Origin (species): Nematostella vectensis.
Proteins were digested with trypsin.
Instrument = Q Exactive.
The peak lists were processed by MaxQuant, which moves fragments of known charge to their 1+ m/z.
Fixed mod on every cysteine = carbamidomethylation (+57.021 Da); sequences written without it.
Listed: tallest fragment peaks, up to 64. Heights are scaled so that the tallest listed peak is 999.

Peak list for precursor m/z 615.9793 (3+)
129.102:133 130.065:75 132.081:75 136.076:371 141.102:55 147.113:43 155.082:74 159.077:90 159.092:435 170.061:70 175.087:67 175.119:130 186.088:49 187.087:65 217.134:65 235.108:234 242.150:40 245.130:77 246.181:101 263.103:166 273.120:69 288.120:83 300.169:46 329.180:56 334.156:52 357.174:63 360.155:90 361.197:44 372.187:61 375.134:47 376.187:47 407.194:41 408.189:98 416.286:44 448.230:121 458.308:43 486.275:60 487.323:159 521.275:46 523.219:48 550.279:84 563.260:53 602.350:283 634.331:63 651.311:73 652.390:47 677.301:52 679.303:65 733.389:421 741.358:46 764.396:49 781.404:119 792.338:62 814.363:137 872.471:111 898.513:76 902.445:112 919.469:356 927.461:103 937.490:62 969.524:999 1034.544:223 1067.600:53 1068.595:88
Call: YKDPFYLWMDAGIVK [high]
Calculated monoisotopic mass: 1844.9171 Da | Mass error: -0.6 ppm | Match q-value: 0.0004 | From protein: alpha-L-fucosidase (NEMVEDRAFT_v1g203311, A7RWS4) | Residues: 184-198 | Organism: Nematostella vectensis | Measured neutral mass: 1844.916 Da | Residues whose order the peaks leave open: Y1-D3, P4-F5, Y6-L7, G12-I13
Identified fragments: [(147.113, "y1"), (246.181, "y2"), (416.286, "y4"), (487.323, "y5"), (602.350, "y6"), (733.389, "y7"), (919.469, "y8"), (407.194, "b3"), (651.311, "b5"), (927.461, "b7"), (129.102, "y1-H2O"), (902.445, "y8-NH3"), (242.150, "internal AGI"), (357.174, "internal DAGI"), (360.155, "internal DPF"), (375.134, "internal MDAG"), (408.189, "internal PFY"), (521.275, "internal PFYL"), (523.219, "internal DPFY"), (136.076, "imm. Y"), (159.092, "imm. W")]